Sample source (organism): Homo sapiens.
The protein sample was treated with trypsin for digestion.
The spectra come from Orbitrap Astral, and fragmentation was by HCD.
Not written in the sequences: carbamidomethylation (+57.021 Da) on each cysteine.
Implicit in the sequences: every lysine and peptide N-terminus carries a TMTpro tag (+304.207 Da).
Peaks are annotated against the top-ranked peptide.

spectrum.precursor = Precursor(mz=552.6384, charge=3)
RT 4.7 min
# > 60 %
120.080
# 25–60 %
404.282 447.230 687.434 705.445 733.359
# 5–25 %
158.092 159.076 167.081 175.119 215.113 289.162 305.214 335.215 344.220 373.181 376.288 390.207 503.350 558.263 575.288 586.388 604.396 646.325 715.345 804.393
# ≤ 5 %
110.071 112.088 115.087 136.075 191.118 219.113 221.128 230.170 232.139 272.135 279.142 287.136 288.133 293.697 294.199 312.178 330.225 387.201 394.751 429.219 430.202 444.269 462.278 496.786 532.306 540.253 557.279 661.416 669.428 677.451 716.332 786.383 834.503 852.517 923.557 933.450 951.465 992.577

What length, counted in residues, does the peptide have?
It contains 14 residues.

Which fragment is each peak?
* 175.119 = y1 +R
* 232.139 = y2 +G
* 289.162 = y3 +G
* 390.207 = y4 +T
* 447.230 = y5 +G
* 575.288 = y6 +Q
* 646.325 = y7 +A
* 733.359 = y8 +S
* 804.393 = y9 +A
* 951.465 = y10 +F
* 404.282 = b1 +V
* 503.350 = b2 +V
* 604.396 = b3 +T
* 705.445 = b4 +T
* 852.517 = b5 +F
* 923.557 = b6 +A
* 158.092 = y1-NH3
* 215.113 = y2-NH3
* 272.135 = y3-NH3
* 373.181 = y4-NH3
* 429.219 = y5-H2O
* 430.202 = y5-NH3
* 557.279 = y6-H2O
* 558.263 = y6-NH3
* 279.142 = y6-H2O++
* 715.345 = y8-H2O
* 716.332 = y8-NH3
* 786.383 = y9-H2O
* 933.450 = y10-H2O
* 586.388 = b3-H2O
* 687.434 = b4-H2O
* 834.503 = b5-H2O
* 992.577 = b7-H2O
* 376.288 = a1
* 677.451 = a4
* 159.076 = internal AS
* 191.118 = internal FA-CO
* 219.113 = internal FA
* 287.136 = internal SAQ
* 112.088 = immonium R-NH3
* 120.080 = immonium F
* 305.214 = cleaved tag

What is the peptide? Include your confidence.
{"VVTTFASAQGTGGR": 0.99}

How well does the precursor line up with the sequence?
m/z calculated: 552.6394. Resulting error: -1.8 ppm.

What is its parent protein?
Protein 4.2 (EPB42, P16452), residues 288 to 301.